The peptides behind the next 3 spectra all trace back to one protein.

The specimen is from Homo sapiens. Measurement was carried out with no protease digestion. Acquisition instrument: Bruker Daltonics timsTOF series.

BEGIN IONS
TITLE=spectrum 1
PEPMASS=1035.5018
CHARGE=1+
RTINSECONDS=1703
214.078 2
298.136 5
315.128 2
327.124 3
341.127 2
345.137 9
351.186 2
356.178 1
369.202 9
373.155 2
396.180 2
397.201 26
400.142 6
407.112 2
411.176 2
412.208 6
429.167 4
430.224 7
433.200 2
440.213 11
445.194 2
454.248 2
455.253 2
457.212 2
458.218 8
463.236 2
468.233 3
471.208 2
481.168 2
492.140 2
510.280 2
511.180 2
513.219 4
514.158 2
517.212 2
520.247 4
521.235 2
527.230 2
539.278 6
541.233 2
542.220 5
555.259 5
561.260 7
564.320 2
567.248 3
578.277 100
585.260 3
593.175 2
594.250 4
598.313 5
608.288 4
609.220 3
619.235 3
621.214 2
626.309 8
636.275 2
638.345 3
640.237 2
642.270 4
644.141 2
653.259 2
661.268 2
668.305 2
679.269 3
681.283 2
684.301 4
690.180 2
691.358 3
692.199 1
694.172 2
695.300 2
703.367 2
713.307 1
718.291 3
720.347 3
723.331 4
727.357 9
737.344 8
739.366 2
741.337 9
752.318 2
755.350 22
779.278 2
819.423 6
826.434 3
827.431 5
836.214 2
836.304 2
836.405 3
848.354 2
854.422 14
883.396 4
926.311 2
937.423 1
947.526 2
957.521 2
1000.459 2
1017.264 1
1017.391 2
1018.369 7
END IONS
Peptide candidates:
1. SEAGLPAEVY	99%
Peak identities: 578.277 [y5] | 691.358 [y6] | 819.423 [y8] | 345.137 [b4] | 458.218 [b5] | 626.309 [b7] | 755.350 [b8] | 854.422 [b9] | 440.213 [b5-H2O] | 608.288 [b7-H2O] | 737.344 [b8-H2O] | 836.405 [b9-H2O] | 430.224 [a5] | 598.313 [a7] | 727.357 [a8] | 826.434 [a9] | 298.136 [internal-PAE] | 397.201 [internal-PAEV]

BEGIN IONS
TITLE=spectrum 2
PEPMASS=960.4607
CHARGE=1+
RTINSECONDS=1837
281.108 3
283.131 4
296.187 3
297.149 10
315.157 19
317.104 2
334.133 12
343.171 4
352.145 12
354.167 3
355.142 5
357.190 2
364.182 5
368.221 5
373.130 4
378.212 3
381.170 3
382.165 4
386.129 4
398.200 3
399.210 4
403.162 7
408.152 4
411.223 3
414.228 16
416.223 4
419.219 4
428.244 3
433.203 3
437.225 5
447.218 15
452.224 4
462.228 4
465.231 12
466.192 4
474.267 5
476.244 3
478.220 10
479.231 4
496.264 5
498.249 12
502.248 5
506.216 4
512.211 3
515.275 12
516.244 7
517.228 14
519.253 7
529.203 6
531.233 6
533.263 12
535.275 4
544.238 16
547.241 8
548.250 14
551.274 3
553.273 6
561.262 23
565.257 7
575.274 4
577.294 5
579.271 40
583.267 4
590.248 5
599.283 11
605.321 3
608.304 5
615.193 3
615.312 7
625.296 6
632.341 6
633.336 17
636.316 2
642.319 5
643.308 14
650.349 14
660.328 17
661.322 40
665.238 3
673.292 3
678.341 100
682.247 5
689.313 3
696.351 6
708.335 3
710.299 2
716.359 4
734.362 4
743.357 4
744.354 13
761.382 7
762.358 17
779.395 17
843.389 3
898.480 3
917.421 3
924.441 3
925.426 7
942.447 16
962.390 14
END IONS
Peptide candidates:
1. TYSLNVTY	99%
Peak identities: 283.131 [y2] | 696.351 [y6] | 352.145 [b3] | 465.231 [b4] | 579.271 [b5] | 678.341 [b6] | 779.395 [b7] | 364.182 [y3-H2O] | 478.220 [y4-H2O] | 447.218 [b4-H2O] | 561.262 [b5-H2O] | 660.328 [b6-H2O] | 661.322 [b6-NH3] | 761.382 [b7-H2O] | 762.358 [b7-NH3] | 551.274 [a5] | 650.349 [a6] | 942.447 [precursor-H2O] | 414.228 [internal-SLNV] | 428.244 [internal-LNVT] | 479.231 [y4-H2O iso1]

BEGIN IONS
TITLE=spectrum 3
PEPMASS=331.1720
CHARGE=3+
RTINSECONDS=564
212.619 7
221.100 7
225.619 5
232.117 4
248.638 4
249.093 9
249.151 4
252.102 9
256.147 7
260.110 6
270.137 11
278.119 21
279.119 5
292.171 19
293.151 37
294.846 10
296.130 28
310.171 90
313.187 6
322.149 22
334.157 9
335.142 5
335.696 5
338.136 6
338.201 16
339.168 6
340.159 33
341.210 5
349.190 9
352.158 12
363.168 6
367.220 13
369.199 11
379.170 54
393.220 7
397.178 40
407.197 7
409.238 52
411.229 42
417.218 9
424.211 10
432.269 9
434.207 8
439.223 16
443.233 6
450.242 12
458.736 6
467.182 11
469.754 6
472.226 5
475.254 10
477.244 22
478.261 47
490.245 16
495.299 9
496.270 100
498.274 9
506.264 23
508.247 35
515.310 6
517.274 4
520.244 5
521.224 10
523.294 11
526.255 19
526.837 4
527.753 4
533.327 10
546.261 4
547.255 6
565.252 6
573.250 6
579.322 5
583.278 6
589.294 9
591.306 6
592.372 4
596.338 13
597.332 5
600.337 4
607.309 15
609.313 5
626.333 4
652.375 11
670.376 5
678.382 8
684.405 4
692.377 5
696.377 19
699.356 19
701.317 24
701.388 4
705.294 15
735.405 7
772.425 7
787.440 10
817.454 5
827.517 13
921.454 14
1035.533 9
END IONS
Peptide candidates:
1. GTHTVSVKY	90%
Peak identities: 310.171 [y2] | 409.238 [y3] | 496.270 [y4] | 248.638 [y4++] | 696.377 [y6] | 417.218 [y7++] | 296.130 [b3] | 397.178 [b4] | 583.278 [b6] | 293.151 [y2-NH3] | 478.261 [y4-H2O] | 678.382 [y6-H2O] | 458.736 [y8-H2O++] | 278.119 [b3-H2O] | 379.170 [b4-H2O] | 565.252 [b6-H2O] | 322.149 [internal-THT-H2O] | 340.159 [internal-THT] | 439.223 [internal-THTV] | 279.119 [b3-H2O iso1]

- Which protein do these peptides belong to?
  Filamin-A (FLNA, P21333).